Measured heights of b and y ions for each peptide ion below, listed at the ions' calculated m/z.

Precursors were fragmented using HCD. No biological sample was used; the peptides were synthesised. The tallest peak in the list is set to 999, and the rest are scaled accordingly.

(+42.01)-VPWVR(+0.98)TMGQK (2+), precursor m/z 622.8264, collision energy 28
147.113	20	y1
239.139	20	b2
332.193	30	y3
463.233	20	y4
503.761	20	y8²⁺
552.287	999	y9²⁺
564.281	100	y5
721.366	70	y6
820.435	150	y7
1006.514	60	y8
1103.567	50	y9

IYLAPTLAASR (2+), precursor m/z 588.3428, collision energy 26
277.155	500	b2
333.188	10	y3
358.208	160	y7²⁺
390.239	360	b3
393.727	40	y8²⁺
404.225	30	y4
450.269	10	y9²⁺
461.276	140	b4
517.309	10	y5
531.801	20	y10²⁺
618.357	20	y6
715.410	999	y7
786.447	400	y8
899.531	569	y9
1062.594	60	y10

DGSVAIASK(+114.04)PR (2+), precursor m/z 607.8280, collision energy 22
260.088	120	b3
272.172	280	y2
359.156	150	b4
430.193	430	b5
478.288	90	y8²⁺
514.310	160	y3
521.804	80	y9²⁺
543.277	300	b6
601.342	559	y4
614.314	150	b7
672.379	999	y5
701.346	50	b8
785.463	649	y6
856.500	749	y7
943.484	130	b9

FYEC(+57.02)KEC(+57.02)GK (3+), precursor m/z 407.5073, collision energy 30
147.113	241	y1
204.134	327	y2
247.107	17	y4²⁺
311.139	103	b2
364.165	637	y3
391.170	792	y6²⁺
455.691	327	y7²⁺
493.208	620	y4
537.223	999	y8²⁺
621.302	551	y5
781.333	810	y6
910.376	293	y7

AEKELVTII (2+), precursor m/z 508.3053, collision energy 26
132.102	519	y1
201.087	60	b2
245.186	300	y2
346.234	60	y3
386.216	140	b7²⁺
442.758	60	b8²⁺
458.225	40	b4
571.309	150	b5
670.377	310	b6
771.425	999	b7
815.524	100	y7
884.509	380	b8

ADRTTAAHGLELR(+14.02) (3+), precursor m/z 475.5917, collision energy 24
189.135	20	y1
302.219	220	y2
344.175	20	b7²⁺
369.716	619	y6²⁺
405.235	80	y7²⁺
412.704	569	b8²⁺
431.261	110	y3
441.215	350	b9²⁺
497.757	80	b10²⁺
541.801	20	y10²⁺
544.345	140	y4
562.278	310	b11²⁺
601.367	999	y5
616.305	90	b6
687.342	639	b7
738.426	40	y6

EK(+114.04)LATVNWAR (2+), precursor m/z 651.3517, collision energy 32
175.119	130	y1
246.156	40	y2
372.188	110	b2
432.235	80	y3
485.272	100	b3
546.278	180	y4
645.347	190	y5
746.394	480	y6
817.432	919	y7
930.516	999	y8

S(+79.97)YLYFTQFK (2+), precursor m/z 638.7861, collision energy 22
147.113	30	y1
294.181	50	y2
331.069	120	b2
422.240	30	y3
444.153	390	b3
473.755	60	y7²⁺
523.287	140	y4
607.216	50	b4
670.356	400	y5
833.419	999	y6
946.503	230	y7
1109.567	20	y8

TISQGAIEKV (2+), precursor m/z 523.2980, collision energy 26
215.139	270	b2
246.181	50	y2
302.171	30	b3
375.224	40	y3
416.232	60	y8²⁺
488.308	20	y4
558.288	10	b6
559.345	10	y5
616.366	130	y6
744.425	60	y7
800.415	20	b8
831.457	999	y8
944.541	10	y9